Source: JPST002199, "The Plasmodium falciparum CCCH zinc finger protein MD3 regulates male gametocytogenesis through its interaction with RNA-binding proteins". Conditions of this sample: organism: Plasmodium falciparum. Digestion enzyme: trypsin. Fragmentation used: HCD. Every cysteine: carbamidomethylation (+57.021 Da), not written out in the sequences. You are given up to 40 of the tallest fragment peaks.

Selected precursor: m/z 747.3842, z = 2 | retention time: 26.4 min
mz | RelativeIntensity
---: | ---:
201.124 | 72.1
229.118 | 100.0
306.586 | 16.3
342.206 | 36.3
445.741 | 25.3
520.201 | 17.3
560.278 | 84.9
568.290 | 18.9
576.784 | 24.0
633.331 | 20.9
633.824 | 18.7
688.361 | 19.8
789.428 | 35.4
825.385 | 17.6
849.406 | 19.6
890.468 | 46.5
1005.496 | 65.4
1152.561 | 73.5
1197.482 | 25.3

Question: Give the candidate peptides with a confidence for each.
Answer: DIIFDTTKPSNSR [99%]

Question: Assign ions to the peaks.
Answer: 229.118 b2, 560.278 y5, 1152.561 y10, 201.124 a2, 1005.496 y9, 890.468 y8, 342.206 b3, 789.428 y7, 445.741 y8++, 576.784 y10++, 633.331 y11++

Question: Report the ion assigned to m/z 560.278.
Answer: Ion: y5. m/z: 560.278. Corresponds to the last 5 residues (PSNSR), charge 1+.

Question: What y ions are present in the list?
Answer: y5, y7, y8, y9, y10 and y11.